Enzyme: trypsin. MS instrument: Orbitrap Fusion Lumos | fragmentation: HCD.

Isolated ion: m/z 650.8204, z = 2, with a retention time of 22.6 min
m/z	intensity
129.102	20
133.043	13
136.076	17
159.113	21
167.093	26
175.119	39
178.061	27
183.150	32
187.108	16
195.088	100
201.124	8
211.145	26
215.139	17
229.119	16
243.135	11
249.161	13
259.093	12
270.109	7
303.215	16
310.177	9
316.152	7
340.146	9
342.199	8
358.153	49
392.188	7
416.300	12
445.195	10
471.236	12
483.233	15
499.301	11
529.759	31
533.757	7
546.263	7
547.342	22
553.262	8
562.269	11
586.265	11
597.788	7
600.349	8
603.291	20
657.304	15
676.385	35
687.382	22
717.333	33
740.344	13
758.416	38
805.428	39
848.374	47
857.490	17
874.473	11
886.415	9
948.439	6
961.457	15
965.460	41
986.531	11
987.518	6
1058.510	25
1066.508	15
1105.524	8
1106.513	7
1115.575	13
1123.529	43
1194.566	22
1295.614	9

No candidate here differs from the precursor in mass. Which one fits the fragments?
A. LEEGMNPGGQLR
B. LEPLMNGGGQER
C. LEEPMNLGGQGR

B

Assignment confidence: firm
Interpreted peaks: 175.119 y1 | 546.263 y5 | 603.291 y6 | 717.333 y7 | 848.374 y8 | 961.457 y9 | 1058.510 y10 | 529.759 y10 2+ | 243.135 b2 | 471.236 y4-H2O | 586.265 y6-NH3 | 215.139 a2